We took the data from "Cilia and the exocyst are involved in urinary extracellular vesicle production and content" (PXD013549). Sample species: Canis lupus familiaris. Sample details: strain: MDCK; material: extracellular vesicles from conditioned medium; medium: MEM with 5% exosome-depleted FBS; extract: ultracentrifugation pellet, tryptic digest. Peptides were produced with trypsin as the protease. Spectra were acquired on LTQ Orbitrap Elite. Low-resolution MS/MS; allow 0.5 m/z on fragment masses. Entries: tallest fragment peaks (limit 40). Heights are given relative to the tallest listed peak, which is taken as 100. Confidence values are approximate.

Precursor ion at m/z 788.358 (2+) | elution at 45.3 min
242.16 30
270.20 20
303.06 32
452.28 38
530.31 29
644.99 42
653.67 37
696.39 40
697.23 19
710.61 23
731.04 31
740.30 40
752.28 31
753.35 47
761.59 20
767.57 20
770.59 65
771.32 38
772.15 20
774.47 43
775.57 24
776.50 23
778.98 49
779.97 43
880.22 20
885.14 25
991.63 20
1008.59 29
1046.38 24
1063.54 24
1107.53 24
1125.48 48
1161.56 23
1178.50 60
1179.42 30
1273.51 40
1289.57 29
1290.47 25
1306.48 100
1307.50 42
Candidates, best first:
1. [Carbamidomethyl]-VIQDC[Carbamidomethyl]EDENIQR: 75%
2. another sequence or form: 25%
Precursor neutral mass: 1574.701 Da
Fragment annotation: y2+ +QR 303.06; y4+ +NI 530.31; y6+ +DE 774.47; y7++ +E 452.28; y8+ +C[Carbamidomethyl] 1063.54; y9+ +D 1178.50; y10+ +Q 1306.48; y10++ 653.67; y11++ +I 710.61; b2+ +[Carbamidomethyl]-VI 270.20; b8+ 1046.38; b10+ +NI 1273.51; y10-NH3+ 1289.57; a2+ 242.16; y6+ M+1 775.57; y9+ M+1 1179.42; y10-NH3+ M+1 1290.47; y10+ M+1 1307.50